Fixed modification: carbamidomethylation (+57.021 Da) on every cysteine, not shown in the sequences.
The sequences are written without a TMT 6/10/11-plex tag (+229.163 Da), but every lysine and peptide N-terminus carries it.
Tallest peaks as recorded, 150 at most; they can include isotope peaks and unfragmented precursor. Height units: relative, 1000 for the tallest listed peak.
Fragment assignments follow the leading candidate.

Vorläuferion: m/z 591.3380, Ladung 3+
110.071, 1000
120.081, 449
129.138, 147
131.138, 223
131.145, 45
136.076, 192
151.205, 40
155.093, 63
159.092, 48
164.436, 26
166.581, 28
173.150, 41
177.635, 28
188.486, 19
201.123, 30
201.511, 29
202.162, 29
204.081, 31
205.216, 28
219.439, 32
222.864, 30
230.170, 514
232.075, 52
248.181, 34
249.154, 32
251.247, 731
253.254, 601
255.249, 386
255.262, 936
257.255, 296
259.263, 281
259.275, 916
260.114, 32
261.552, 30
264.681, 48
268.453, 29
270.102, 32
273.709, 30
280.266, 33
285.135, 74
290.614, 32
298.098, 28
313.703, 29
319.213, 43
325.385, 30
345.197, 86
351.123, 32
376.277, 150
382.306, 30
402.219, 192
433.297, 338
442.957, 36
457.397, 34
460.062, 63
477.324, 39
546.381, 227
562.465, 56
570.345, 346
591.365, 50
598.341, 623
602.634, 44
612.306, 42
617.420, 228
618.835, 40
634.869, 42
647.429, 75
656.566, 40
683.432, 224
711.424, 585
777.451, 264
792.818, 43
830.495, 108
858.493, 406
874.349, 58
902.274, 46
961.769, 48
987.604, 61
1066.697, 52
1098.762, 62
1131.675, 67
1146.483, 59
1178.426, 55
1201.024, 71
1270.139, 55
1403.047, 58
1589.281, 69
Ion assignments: y1 (376.277), y2 (433.297), y3 (546.381), y4 (617.420), y5 (777.451), b1 (345.197), b2 (402.219), b4 (598.341), b5 (711.424), b6 (858.493), a4 (570.345), a5 (683.432), a6 (830.495), imm(H) (110.071), imm(F) (120.081), cleaved tag (230.170), tag reporter (129.138), tag reporter (131.138), tag reporter (131.145)
Peptide: DGPVLFHCAIGK [very strong, 99%]
Formula: C75[13C]8H132N18[15N]2O20S | Precursor error: +3.7 ppm | Share of listed intensity explained: 47% | Backbone bonds with an ion: 10 of 11 | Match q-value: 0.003 | Organism: Mytilus galloprovincialis | Measured neutral mass: 1770.992 Da | Specificity: one end was not made by the enzyme | Order not fixed by the main ion series: P3-V4

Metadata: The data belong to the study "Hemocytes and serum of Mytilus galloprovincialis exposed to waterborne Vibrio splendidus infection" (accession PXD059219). Origin (species): Mytilus galloprovincialis. Hemolymph pools centrifuged into hemocytes and serum; urea/thiourea/CHAPS lysis, acetone precipitation, TCEP/IAA, trypsin digestion; TMT-10plex labelling (5 control, 5 infected), high-pH reversed-phase fractionation into 8 fractions; nanoLC-MS/MS on LTQ-Orbitrap Elite. Digest: trypsin. Source instrument: LTQ Orbitrap Elite.